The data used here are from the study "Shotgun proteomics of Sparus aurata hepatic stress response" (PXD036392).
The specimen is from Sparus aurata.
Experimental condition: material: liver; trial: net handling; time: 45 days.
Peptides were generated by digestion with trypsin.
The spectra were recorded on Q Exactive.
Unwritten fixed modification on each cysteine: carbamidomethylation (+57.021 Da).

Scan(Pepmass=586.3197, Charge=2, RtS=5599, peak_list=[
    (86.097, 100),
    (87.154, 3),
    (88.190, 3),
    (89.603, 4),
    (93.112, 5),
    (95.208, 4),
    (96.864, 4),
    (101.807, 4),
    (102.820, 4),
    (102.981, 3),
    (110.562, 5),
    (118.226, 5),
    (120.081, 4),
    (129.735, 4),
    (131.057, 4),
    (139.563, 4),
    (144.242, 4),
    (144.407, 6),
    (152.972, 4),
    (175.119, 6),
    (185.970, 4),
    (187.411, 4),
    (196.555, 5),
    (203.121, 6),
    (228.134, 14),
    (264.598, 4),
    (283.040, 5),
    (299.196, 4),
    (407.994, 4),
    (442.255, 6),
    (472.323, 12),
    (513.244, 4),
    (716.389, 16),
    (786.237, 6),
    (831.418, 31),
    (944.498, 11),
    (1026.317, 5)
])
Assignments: y1 (175.119), y4 (472.323), y6 (716.389), y7 (831.418), y8 (944.498), b3 (228.134), Imm-L/I (86.097)
Top candidate: GGIIDEDALLR (99%)
PTMs: none
Chemical formula: C50H86N14O18
Theoretical neutral mass: 1170.6245 Da
Share of listed intensity explained: 59%
Cleavages seen: 5 of 10
Protein: D-3-phosphoglycerate dehydrogenase (PHGDH, A0A671YUI3)
Residues: 237-247
Organism: Sparus aurata